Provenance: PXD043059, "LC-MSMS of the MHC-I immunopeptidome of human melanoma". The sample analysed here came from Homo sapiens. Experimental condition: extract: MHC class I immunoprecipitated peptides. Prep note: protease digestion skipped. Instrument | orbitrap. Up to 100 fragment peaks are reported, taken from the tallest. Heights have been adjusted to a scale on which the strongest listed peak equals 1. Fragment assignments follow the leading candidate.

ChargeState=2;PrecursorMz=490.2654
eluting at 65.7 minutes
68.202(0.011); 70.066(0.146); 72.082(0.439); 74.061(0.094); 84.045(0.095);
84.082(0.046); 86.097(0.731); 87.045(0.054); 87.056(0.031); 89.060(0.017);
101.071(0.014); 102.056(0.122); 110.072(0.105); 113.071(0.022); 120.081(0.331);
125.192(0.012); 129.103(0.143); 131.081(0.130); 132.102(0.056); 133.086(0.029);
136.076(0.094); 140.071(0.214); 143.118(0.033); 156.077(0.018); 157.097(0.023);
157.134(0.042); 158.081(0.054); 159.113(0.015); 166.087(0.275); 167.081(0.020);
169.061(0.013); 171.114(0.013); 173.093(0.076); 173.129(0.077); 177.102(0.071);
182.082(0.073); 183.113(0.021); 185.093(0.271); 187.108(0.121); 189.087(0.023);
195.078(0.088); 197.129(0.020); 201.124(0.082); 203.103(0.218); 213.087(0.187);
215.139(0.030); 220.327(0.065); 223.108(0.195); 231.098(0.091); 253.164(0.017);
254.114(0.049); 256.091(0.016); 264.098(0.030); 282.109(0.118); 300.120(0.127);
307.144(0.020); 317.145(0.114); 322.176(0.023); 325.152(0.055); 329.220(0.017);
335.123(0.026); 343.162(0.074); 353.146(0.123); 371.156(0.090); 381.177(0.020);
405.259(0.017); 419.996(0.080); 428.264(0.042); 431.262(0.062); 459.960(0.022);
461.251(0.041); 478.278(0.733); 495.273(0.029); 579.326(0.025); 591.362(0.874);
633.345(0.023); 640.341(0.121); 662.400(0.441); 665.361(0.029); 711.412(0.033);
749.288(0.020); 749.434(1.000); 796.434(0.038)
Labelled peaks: 72.082 V immonium, 74.061 T immonium, 84.045 E-H2O immonium, 86.097 L/I immonium, 102.056 a(1), 120.081 F immonium, 129.103 int VG-CO, 157.097 int VG, 166.087 y(1), 189.087 int TS, 203.103 a(2), 213.087 b(2)-H2O, 223.108 y(2), 231.098 b(2), 300.120 b(3)-H2O, 322.176 y(3), 371.156 b(4)-H2O, 428.264 int SAIR, 461.251 y(4)-NH3, 478.278 y(4), 591.362 y(5), 640.341 b(6)-H2O, 662.400 y(6), 749.434 y(7), 796.434 b(8)-H2O
Peptide matches:
#1 ETSAIRVGF (99%)
Modifications: none | Molecular formula: C43H70N12O14 | Calculated monoisotopic mass: 978.5134 Da | Mass error: +2.9 ppm | Protein match: Protein transport protein Sec24D (SEC24D, O94855) | Location: 479-487 | Protein's organism: Homo sapiens | Order not fixed by the main ion series: E1-T2